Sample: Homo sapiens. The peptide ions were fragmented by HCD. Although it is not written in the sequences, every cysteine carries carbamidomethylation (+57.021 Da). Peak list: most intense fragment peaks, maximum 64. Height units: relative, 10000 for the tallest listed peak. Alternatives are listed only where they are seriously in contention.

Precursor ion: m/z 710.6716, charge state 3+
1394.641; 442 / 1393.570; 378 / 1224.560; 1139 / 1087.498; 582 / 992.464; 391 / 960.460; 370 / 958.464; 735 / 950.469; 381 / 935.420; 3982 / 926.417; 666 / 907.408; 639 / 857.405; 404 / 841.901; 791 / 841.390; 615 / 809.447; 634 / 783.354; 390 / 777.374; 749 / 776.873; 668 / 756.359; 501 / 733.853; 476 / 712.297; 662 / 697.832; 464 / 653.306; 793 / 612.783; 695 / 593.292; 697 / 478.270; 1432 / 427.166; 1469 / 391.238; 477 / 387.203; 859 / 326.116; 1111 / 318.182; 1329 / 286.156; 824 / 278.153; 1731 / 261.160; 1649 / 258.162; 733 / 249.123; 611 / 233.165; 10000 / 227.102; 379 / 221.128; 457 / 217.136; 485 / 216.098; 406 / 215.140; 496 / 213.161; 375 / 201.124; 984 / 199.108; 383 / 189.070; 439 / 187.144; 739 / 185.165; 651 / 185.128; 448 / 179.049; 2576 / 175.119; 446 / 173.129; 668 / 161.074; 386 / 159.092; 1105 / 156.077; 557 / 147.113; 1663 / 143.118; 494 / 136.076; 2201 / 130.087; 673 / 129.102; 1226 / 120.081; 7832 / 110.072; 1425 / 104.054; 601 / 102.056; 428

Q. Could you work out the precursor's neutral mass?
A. With 1.00728 as the proton mass, (m/z − 1.00728) × 3 = 2128.993 Da.

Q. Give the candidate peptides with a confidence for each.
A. FIGMESAGIHETTYN[+0.9840]SIMK, secure

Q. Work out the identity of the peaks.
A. y1 = 147.11, y2 = 278.15, y3 = 391.24, y4 = 478.27, y5 = 593.29, y6 = 756.36, y7 = 857.41, y8 = 958.46, y9 = 1087.50, y10 = 1224.56, y10^2 = 612.78, y12^2 = 697.83, y14^2 = 776.87, y15^2 = 841.39, y17^2 = 935.42, b2 = 261.16, b3 = 318.18, y1-18 = 129.10, y1-17 = 130.09, y17-18^2 = 926.42, a2 = 233.17, int GM-28 = 161.07, int SI-28 = 173.13, int GM = 189.07, int SI = 201.12, int SAG = 216.10, imm E = 102.06, imm M = 104.05, imm H = 110.07, imm F = 120.08, imm Y = 136.08, y14^2 iso1 = 777.37

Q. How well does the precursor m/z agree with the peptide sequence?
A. m/z calculated: 710.6676. Resulting error: +5.6 ppm.

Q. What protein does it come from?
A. Actin, alpha skeletal muscle (ACTA1, P68133), residues 268 to 286; number of other genes with the same peptide: 3.

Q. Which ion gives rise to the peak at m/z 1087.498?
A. Identity of m/z 1087.498: y9 - the last 9 residues (ETTYNSIMK), charge 1+.

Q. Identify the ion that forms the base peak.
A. m/z 233.165 is identified as a2, representing the first 2 residues (FI), charge 1+, minus CO.